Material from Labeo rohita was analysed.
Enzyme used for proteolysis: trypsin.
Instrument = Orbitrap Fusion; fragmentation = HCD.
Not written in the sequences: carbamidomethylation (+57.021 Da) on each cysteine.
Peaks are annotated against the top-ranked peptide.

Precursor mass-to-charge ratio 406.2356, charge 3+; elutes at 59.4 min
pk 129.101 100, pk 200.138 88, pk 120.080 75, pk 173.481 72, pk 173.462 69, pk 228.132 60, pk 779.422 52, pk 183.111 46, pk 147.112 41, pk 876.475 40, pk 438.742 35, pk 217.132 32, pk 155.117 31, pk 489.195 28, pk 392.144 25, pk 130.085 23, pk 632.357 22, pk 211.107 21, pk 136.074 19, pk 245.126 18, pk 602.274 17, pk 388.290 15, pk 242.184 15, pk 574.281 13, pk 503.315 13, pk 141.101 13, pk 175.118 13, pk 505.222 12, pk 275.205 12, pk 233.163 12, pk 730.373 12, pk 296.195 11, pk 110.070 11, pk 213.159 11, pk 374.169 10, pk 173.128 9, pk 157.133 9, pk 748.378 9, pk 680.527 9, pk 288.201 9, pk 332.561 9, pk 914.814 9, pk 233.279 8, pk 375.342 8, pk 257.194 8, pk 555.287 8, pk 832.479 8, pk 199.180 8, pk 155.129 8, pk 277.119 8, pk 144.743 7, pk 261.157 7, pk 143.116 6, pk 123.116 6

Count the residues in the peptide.
10 amino acid residues.

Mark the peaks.
147.112 → y1 +K
275.205 → y2 +K
388.290 → y3 +L
503.315 → y4 +D
632.357 → y5 +E
779.422 → y6 +F
876.475 → y7 +P
438.742 → y7^2
228.132 → b2 +LN
129.101 → y1-H2O
130.085 → y1-NH3
257.194 → y2-H2O
211.107 → b2-NH3
200.138 → a2
217.132 → internal PF-CO
242.184 → internal LK
245.126 → internal PF
277.119 → internal FE
374.169 → internal PFE
392.144 → internal FED
489.195 → internal PFED
505.222 → internal FEDL
602.274 → internal PFEDL
730.373 → internal PFEDLK
120.080 → F immonium

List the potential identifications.
#1 LNIPFEDLKK 99%

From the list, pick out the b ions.
b2.

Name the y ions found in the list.
y1, y2, y3, y4, y5, y6 and y7.

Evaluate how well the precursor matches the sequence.
Compared with the calculated m/z (406.2361), the error amounts to -1.1 ppm.